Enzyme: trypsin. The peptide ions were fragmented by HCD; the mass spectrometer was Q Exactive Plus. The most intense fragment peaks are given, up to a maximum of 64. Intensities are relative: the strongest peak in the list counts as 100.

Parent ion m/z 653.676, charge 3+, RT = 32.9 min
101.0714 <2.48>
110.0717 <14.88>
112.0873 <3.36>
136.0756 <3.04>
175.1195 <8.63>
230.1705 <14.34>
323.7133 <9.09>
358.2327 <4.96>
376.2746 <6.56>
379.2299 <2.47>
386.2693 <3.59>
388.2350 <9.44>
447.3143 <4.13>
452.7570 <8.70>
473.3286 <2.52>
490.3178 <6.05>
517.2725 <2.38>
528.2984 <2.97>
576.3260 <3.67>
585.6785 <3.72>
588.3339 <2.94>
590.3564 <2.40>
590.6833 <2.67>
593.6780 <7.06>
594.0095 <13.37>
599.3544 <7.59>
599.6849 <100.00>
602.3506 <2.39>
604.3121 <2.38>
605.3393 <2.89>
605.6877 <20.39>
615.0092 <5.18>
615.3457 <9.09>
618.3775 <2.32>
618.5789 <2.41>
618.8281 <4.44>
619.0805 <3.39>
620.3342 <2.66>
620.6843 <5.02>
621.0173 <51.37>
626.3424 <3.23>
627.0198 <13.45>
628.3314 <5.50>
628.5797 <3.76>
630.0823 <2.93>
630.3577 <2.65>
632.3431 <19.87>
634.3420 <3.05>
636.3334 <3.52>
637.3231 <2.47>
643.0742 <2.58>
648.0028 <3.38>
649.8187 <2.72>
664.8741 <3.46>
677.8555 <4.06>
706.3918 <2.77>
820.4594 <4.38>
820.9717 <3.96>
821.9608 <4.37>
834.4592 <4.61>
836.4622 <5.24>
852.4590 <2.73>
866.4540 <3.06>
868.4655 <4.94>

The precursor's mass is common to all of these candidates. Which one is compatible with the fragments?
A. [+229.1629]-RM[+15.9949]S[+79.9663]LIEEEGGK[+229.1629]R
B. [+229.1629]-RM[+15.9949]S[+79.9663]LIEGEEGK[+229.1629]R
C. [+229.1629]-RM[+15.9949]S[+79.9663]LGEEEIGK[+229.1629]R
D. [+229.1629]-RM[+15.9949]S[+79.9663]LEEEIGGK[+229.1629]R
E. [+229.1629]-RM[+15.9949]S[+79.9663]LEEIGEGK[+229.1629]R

Candidate A: [+229.1629]-RM[+15.9949]S[+79.9663]LIEEEGGK[+229.1629]R.

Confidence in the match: 0.99
Ions assigned:
175.12  y1 +R
323.71  y4^2 +GGK[+229.1629]
388.24  y5^2 +E
452.76  y6^2 +E
517.27  y7^2 +E
630.36  y9^2 +LI
386.27  b1 +[+229.1629]-R
379.23  y5-H2O^2
664.87  y10-H3PO4^2
621.02  parent-H3PO4^3
632.34  parent-CH4SO^3
648.00  parent-NH3^3
112.09  imm(R-NH3)
230.17  intact tag